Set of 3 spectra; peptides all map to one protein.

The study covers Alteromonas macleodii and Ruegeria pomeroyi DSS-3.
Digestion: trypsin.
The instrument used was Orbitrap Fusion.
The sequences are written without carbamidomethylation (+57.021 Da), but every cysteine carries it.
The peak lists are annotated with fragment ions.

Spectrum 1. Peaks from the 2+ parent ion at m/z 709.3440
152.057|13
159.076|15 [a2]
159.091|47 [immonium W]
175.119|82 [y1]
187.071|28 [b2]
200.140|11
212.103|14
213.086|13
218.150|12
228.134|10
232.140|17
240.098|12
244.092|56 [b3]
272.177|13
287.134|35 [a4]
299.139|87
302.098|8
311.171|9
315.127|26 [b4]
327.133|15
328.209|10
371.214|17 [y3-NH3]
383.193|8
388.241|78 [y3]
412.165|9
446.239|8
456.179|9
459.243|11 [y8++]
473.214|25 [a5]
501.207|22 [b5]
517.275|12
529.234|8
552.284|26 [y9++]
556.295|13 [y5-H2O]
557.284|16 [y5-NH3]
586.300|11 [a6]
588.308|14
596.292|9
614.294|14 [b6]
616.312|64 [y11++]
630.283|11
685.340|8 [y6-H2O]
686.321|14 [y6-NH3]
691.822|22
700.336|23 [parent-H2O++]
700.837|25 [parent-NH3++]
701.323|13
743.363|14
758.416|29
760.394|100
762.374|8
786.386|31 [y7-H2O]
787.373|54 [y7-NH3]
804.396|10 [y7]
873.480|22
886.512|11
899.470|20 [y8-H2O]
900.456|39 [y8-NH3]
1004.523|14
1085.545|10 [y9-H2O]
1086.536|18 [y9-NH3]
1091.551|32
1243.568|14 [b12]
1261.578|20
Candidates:
* GEGAWLTEADGRR: 99%
Likely interfering peptide: YYEQDDADLQKGLAANNAK [z=3] - y2 at 218.150 | b2 at 327.133 | y4 at 446.239 | b3 at 456.179 | y5 at 517.275 | y6 at 588.308 | y8 at 758.416 | y9 at 886.512

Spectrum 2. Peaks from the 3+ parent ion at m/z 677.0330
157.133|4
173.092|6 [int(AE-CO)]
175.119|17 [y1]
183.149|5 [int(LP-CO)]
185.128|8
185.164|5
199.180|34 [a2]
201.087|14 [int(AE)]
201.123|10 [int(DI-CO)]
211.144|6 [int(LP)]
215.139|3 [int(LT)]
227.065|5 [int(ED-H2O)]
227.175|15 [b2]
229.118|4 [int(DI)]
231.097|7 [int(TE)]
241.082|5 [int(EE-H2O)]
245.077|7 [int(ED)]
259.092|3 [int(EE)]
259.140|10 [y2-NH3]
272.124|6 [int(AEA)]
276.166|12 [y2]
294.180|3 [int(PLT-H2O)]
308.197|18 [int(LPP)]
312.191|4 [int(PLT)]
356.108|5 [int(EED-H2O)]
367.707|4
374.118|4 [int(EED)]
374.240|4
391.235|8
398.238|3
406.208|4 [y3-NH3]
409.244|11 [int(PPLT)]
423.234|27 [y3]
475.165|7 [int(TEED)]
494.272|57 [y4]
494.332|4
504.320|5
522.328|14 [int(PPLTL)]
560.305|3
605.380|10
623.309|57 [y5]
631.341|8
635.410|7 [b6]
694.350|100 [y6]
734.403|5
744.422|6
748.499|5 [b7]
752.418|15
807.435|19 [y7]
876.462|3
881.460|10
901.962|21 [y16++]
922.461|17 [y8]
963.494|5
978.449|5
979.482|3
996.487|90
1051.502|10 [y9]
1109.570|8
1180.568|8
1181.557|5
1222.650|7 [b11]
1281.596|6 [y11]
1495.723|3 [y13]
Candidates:
* LLPPLTLTEEDIAEAFTR: 99%
Likely interfering peptide: IAAAALAADDVDALLAADLGGK [z=3] - b2 at 185.128 | y4 at 374.240 | b5 at 398.238 | y6 at 560.305 | y7 at 631.341 | y8 at 744.422

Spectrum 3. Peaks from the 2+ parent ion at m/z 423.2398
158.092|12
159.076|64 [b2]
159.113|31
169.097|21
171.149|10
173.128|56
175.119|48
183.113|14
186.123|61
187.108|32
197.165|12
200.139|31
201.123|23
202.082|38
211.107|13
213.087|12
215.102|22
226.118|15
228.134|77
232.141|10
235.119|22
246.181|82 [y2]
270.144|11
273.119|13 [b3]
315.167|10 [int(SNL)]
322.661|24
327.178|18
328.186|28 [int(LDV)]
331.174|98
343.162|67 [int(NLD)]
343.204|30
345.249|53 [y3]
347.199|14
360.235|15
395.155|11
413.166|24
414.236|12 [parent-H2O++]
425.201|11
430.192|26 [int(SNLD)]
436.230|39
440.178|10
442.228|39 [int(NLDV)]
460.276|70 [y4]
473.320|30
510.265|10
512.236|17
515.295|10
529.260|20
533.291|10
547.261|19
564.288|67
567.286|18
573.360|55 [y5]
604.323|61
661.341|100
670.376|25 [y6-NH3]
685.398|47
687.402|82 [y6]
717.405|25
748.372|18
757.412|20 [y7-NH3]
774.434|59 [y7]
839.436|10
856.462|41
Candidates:
* ASNLDVVK: 99%
Likely interfering peptide: VSPQNFR [z=2] - y1 at 175.119 | b2 at 187.108 | y3 at 436.230 | y4 at 564.288 | y5 at 661.341 | y6 at 748.372

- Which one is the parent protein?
  Acetylornithine aminotransferase (argD, Q5LUU0, Ruegeria pomeroyi).

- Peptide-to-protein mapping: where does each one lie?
  GEGAWLTEADGRR (19-31), ASNLDVVK (337-344), LLPPLTLTEEDIAEAFTR (363-380).

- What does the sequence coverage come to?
  39/391 residues (10%).